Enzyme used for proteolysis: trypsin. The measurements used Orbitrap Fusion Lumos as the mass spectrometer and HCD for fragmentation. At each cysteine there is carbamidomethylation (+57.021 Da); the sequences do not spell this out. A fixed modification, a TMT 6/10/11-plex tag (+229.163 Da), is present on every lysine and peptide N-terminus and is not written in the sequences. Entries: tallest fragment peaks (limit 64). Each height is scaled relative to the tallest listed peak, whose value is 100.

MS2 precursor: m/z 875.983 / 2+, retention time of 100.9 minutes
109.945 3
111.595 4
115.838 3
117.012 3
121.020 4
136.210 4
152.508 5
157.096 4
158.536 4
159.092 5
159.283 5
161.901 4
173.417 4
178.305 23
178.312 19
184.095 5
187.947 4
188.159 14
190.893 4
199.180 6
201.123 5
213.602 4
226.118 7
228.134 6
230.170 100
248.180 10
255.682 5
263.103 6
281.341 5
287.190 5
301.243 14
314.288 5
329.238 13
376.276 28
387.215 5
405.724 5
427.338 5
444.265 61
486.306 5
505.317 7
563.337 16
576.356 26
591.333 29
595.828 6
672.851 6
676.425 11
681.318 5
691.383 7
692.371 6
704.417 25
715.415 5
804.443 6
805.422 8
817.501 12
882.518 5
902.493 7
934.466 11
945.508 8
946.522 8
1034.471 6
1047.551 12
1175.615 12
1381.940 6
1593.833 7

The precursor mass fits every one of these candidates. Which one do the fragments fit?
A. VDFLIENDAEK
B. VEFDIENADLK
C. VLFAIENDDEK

(A)
Series b and y, matched ions: 13 for A, 2 for B and 3 for C.

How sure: 0.99
Fragment assignments:
- cleaved tag, 230.170
- int. DF, 263.103
- a1, 301.243
- b1, 329.238
- y1, 376.276
- b2, 444.265
- y2, 505.317
- a3, 563.337
- y3, 576.356
- b3, 591.333
- a4, 676.425
- y4, 691.383
- b4, 704.417
- y5, 805.422
- b5, 817.501
- y6, 934.466
- y7, 1047.551
- b8, 1175.615